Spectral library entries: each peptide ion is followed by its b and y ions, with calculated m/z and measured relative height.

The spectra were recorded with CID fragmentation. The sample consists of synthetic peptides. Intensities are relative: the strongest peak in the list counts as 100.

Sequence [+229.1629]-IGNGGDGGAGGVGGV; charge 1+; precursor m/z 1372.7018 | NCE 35
m/z 514.319 intensidad 6.0 b3, m/z 571.340 intensidad 5.0 b4
m/z 628.362 intensidad 5.0 b5, m/z 630.321 intensidad 1.0 y9
m/z 743.389 intensidad 100.0 b6, m/z 745.348 intensidad 1.0 y10
m/z 800.410 intensidad 6.0 b7, m/z 857.431 intensidad 14.0 b8
m/z 859.390 intensidad 2.0 y12, m/z 928.469 intensidad 22.0 b9
m/z 985.490 intensidad 13.0 b10, m/z 1030.455 intensidad 5.0 y14
m/z 1042.511 intensidad 34.0 b11, m/z 1141.580 intensidad 44.0 b12
m/z 1198.601 intensidad 19.0 b13, m/z 1255.623 intensidad 18.0 b14

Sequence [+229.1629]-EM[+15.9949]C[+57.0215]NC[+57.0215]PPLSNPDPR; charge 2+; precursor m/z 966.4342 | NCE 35
m/z 272.172 intensidad 12.0 y2, m/z 598.294 intensidad 1.0 y5
m/z 685.326 intensidad 2.0 y6, m/z 780.322 intensidad 1.0 b4
m/z 940.352 intensidad 7.0 b5, m/z 992.516 intensidad 6.0 y9
m/z 1152.547 intensidad 1.0 y10, m/z 1247.542 intensidad 3.0 b8
m/z 1334.574 intensidad 3.0 b9, m/z 1448.617 intensidad 5.0 b10
m/z 1573.656 intensidad 1.0 y13, m/z 1660.697 intensidad 100.0 b12

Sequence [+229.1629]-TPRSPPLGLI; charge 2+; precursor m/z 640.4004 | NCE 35
m/z 245.186 intensidad 1.0 y2, m/z 331.218 intensidad 12.0 b1
m/z 384.732 intensidad 1.0 b5^2, m/z 433.258 intensidad 2.0 b6^2
m/z 489.800 intensidad 8.0 b7^2, m/z 512.344 intensidad 2.0 y5
m/z 518.311 intensidad 23.0 b8^2, m/z 574.853 intensidad 59.0 b9^2
m/z 584.372 intensidad 100.0 b3, m/z 609.397 intensidad 26.0 y6
m/z 671.404 intensidad 6.0 b4, m/z 696.429 intensidad 2.0 y7
m/z 949.583 intensidad 26.0 y9, m/z 978.593 intensidad 3.0 b7
m/z 1035.615 intensidad 6.0 b8, m/z 1148.699 intensidad 2.0 b9